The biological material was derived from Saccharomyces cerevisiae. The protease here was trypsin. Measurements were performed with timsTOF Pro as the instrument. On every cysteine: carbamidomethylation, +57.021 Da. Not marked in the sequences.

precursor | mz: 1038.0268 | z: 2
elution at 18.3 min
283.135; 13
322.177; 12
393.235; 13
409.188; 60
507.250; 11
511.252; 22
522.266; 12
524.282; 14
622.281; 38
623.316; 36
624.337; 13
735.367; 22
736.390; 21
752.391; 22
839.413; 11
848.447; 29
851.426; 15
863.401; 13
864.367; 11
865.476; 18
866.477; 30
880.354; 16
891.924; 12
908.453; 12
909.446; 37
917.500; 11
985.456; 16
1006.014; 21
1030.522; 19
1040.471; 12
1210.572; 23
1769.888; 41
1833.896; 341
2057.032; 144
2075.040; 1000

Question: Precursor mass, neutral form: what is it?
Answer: It is 2074.039 Da, since (m/z − 1.00728) × 2 gives that value.

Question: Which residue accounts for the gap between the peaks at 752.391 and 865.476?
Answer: The residue mass of leucine or isoleucine (L/I) is 113.084, which matches the gap of 113.085.

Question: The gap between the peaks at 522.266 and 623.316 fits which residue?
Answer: Difference 101.050, in line with threonine (T) (residue mass 101.048).

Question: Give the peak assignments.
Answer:
409.188  y3 +M(+15.99)SR
522.266  y4 +I
623.316  y5 +T
851.426  y7 +DL
908.453  y8 +G
1210.572  y11 +TNS
1833.896  y17
524.282  b5
752.391  b7 +DL
865.476  b8 +I
1769.888  y17-CH4SO
322.177  b3-NH3
507.250  b5-NH3
622.281  b6-NH3
735.367  b7-NH3
848.447  b8-NH3
2075.040  prec
511.252  int PANDL
624.337  int PANDLI

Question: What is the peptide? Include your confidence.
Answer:
- QLPANDLITNSGDLTIM(+15.99)SR (confidence 99%)

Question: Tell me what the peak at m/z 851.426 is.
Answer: The ion at m/z 851.426 is y7, corresponding to the last 7 residues (DLTIMSR), charge 1+.

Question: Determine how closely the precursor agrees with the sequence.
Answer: The theoretical value, m/z 1038.0255, yields a relative error of +1.2 ppm.

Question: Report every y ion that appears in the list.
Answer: y3, y4, y5, y7, y8, y11 and y17.

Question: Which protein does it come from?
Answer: Tricalbin-1 (TCB1, Q12466), residues 981 to 999.